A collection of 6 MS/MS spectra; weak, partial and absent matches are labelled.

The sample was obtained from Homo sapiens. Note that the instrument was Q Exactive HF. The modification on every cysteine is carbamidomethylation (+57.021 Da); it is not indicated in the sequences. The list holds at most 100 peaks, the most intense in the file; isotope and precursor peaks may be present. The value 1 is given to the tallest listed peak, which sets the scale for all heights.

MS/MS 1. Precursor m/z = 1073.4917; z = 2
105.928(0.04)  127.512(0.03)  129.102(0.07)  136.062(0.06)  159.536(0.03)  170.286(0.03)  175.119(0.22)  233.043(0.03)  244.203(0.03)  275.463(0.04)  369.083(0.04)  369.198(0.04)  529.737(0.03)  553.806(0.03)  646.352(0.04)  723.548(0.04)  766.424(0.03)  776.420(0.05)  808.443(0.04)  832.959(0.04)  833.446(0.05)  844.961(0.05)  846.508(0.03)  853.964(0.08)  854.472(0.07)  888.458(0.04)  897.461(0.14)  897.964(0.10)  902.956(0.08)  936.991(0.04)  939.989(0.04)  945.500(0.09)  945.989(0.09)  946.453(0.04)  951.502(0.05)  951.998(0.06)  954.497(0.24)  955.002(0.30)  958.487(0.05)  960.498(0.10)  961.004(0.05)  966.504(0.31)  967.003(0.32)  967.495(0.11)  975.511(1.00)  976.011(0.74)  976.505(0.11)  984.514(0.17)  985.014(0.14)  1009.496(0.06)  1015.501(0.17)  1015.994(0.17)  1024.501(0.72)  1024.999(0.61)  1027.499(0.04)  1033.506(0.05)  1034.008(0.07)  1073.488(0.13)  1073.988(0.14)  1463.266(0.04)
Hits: unassigned

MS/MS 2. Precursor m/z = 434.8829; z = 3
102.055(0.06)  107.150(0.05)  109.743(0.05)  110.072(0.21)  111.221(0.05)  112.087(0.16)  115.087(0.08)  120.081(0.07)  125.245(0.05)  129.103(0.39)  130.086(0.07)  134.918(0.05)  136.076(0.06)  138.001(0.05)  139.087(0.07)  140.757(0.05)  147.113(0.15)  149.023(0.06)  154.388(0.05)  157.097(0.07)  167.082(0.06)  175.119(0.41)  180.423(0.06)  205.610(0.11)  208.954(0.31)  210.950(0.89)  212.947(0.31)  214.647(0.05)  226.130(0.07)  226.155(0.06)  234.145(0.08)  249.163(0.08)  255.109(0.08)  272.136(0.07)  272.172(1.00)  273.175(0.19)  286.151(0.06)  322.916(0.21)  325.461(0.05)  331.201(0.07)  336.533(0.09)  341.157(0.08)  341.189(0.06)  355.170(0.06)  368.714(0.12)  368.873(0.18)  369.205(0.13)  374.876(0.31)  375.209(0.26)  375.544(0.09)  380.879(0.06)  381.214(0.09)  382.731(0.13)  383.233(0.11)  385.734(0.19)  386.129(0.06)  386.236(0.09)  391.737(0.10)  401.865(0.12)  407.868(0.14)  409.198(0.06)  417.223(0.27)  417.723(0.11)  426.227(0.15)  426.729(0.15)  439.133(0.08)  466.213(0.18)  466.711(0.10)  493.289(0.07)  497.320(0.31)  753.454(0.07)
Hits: no peptide assigned

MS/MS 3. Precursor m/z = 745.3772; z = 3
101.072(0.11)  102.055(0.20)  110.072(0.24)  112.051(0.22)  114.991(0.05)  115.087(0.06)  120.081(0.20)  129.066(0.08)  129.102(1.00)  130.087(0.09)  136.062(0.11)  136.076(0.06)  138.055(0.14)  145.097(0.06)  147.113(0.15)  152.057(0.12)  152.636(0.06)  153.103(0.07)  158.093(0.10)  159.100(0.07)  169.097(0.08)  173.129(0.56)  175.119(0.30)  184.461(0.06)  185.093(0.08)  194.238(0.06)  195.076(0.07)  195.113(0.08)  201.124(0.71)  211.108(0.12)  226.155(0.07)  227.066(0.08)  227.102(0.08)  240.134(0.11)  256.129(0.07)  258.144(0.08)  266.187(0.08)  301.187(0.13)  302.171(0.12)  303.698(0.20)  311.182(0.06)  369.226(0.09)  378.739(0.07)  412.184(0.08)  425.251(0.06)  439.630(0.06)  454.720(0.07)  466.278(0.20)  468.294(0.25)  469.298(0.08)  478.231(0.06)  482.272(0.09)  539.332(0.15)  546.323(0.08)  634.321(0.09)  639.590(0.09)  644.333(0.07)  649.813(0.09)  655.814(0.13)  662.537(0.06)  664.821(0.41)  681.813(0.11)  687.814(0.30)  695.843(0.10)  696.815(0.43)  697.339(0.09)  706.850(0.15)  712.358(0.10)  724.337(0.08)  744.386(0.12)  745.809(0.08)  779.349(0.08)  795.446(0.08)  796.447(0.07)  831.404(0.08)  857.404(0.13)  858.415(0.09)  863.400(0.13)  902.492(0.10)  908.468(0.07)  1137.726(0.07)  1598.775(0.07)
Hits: no reliable match

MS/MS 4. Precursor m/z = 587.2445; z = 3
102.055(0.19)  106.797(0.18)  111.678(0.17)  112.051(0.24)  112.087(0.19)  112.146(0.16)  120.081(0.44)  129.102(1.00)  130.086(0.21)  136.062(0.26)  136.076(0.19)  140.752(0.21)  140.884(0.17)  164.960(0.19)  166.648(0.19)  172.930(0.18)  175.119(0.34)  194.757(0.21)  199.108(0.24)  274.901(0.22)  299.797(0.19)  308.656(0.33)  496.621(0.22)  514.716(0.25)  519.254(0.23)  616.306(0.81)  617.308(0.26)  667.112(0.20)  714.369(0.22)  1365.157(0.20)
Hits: no peptide assigned

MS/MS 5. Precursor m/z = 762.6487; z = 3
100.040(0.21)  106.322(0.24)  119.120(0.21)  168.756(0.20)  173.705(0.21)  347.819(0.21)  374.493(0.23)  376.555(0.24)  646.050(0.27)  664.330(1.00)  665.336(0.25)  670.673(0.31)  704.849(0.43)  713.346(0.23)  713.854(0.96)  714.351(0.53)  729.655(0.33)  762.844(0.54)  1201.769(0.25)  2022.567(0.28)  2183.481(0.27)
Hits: none found

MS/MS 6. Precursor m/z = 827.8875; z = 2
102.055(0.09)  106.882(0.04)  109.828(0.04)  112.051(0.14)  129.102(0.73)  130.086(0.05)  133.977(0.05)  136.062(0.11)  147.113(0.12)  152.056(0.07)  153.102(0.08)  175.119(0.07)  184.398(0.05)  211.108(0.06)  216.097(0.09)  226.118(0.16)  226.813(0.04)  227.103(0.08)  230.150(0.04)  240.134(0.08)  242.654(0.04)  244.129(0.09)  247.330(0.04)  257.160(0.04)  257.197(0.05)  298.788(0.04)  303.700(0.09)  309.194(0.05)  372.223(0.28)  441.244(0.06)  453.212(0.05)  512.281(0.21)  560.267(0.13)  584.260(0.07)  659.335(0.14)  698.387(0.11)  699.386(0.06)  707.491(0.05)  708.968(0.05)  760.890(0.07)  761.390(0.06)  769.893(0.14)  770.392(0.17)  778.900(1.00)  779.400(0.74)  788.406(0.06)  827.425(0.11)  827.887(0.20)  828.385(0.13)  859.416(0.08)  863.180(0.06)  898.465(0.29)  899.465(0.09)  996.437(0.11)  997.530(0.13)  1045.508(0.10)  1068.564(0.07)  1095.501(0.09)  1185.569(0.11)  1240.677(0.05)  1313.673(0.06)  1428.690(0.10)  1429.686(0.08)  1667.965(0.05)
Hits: unknown